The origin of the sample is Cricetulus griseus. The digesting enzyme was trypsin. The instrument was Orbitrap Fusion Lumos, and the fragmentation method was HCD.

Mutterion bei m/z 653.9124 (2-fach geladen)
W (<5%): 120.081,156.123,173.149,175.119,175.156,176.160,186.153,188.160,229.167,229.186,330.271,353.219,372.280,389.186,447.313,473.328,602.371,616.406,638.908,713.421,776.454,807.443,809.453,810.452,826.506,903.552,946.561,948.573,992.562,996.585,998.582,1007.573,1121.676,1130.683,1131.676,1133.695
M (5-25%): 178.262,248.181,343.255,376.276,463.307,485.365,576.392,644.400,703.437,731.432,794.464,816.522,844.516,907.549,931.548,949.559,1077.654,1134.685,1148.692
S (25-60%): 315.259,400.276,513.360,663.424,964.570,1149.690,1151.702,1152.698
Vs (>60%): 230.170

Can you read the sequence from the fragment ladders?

The uncharged mass of the precursor at m/z 653.9124 (2+) is 1305.810 Da.

y ions, from the C-terminus, starting at water plus a proton (19.018):
y1 376.276: +357.258 = K(+229.16)
y2 463.307: +87.031 = S
y3 576.392: +113.085 = L/I
y4 663.424: +87.032 = S
y5 794.464: +131.040 = M
y6 907.549: +113.085 = L/I
y7 964.570: +57.021 = G
Mass difference, last y ion to MH+: 342.25 = L/I with the terminal +229.16

For the b series, read from the N-terminus and start from a proton (1.007):
b1 343.255: +342.248 = L/I with the terminal +229.16
b2 400.276: +57.021 = G
b3 513.360: +113.084 = L/I
b4 644.400: +131.040 = M
b5 731.432: +87.032 = S
b6 844.516: +113.084 = L/I
b7 931.548: +87.032 = S
Last b ion to MH+ minus water: 357.26 = K(+229.16)

The peptide (+229.16)-IGLMSLSK(+229.16) is the match, with a theoretical mass of 1305.810 Da. Caveat: nothing in these steps tells L from I.

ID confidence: confident, 99%
Peak assignments: 230.170 (whole tag), 315.259 (a_1), 343.255 (b_1), 372.280 (a_2), 376.276 (y_1), 389.186 (int GLMS), 400.276 (b_2), 463.307 (y_2), 485.365 (a_3), 513.360 (b_3), 576.392 (y_3), 616.406 (a_4), 644.400 (b_4), 663.424 (y_4), 703.437 (a_5), 713.421 (b_5-H2O), 731.432 (b_5), 776.454 (y_5-H2O), 794.464 (y_5), 816.522 (a_6), 826.506 (b_6-H2O), 844.516 (b_6), 903.552 (a_7), 907.549 (y_6), 931.548 (b_7), 946.561 (y_7-H2O), 964.570 (y_7)